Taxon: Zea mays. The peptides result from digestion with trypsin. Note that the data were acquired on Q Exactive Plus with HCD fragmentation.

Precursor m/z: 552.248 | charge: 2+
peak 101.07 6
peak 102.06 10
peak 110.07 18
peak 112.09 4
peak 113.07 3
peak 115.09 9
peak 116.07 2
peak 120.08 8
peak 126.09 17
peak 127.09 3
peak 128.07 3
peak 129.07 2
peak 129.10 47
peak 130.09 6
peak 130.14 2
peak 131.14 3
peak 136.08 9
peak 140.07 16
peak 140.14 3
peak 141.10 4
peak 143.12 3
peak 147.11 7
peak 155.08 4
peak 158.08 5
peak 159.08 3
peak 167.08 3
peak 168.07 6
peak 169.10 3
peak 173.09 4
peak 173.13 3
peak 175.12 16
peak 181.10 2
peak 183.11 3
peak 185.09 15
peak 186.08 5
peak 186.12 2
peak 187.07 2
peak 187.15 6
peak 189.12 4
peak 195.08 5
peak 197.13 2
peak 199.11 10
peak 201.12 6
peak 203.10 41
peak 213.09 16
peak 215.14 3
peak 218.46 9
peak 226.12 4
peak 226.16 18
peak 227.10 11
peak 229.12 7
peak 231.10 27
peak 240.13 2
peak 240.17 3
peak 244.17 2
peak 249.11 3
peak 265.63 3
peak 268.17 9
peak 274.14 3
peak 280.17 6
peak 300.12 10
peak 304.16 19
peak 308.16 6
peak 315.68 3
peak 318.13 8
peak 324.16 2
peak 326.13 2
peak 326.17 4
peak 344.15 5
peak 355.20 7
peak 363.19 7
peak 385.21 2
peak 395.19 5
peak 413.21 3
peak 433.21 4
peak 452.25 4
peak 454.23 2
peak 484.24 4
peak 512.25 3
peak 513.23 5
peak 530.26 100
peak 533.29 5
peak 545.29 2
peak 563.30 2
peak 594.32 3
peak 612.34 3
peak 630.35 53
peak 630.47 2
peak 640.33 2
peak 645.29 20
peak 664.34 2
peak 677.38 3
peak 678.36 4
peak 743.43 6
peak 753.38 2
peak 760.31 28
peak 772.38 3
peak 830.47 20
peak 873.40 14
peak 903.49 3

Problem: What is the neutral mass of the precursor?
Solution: Subtract 1.00728 from the m/z and multiply the result by 2: 1102.481 Da.

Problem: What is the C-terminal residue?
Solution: R = arginine.

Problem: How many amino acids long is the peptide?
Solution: The peptide has 9 residues.

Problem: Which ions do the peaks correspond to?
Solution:
175.12	y1
304.16	y2
433.21	y3
530.26	y4
265.63	y4²⁺
645.29	y5
760.31	y6
873.40	y7
231.10	b2
512.25	y4-H2O
513.23	y4-NH3
213.09	b2-H2O
326.17	b3-H2O
102.06	a1
203.10	a2
344.15	int LDD
112.09	immonium R-NH3

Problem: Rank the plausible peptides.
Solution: ETLDDPEER
Certainty: very strong